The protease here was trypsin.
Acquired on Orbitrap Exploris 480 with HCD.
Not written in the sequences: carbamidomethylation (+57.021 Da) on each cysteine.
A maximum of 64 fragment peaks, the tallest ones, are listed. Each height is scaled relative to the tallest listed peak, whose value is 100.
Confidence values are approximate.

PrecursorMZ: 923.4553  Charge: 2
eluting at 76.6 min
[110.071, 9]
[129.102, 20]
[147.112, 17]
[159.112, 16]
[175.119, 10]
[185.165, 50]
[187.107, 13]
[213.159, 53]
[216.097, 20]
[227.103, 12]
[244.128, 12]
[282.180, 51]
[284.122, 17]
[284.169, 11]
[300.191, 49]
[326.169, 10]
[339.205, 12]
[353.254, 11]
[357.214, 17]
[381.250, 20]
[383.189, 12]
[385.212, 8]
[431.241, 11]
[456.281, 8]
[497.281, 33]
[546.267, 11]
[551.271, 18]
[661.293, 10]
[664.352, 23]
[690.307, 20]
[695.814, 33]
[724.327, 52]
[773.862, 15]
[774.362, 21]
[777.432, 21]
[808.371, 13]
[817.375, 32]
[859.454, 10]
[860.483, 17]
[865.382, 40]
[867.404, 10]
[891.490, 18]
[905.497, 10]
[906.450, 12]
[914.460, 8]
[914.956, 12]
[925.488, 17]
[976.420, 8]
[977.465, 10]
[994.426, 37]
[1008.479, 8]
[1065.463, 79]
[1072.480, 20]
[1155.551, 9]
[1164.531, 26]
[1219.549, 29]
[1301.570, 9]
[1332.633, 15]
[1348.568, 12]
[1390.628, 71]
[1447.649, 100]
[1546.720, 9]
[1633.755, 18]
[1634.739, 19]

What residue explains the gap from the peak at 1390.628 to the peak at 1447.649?
The spacing comes out at 57.021. That corresponds to glycine (G), residue mass 57.021.

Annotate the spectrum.
147.112	y1 +K
284.169	y2 +H
431.241	y3 +F
546.267	y4 +D
661.293	y5 +D
865.382	y7 +GF
994.426	y8 +E
1065.463	y9 +A
1164.531	y10 +V
1390.628	y12 +PE
695.814	y12++
1447.649	y13 +G
724.327	y13++
1546.720	y14 +V
773.862	y14++
1633.755	y15 +S
817.375	y15++
213.159	b2 +LV
300.191	b3 +S
456.281	b5 +VG
129.102	y1-H2O
976.420	y8-H2O
282.180	b3-H2O
381.250	b4-H2O
185.165	a2
159.112	int(VS-CO)
187.107	int(VS)
227.103	int(PE)
244.128	int(SVG)
284.122	int(GPE)
326.169	int(PEV)
383.189	int(VGPE)
110.071	Imm-H
774.362	y14++ isotope

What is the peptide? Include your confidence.
LVSVGPEVAEGFDDFHK, probability 99%

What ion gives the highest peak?
The annotation at m/z 1447.649 is y13, which stands for the last 13 residues (GPEVAEGFDDFHK), charge 1+.

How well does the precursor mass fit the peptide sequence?
Using the theoretical m/z of 923.4545, one obtains an error of +0.8 ppm.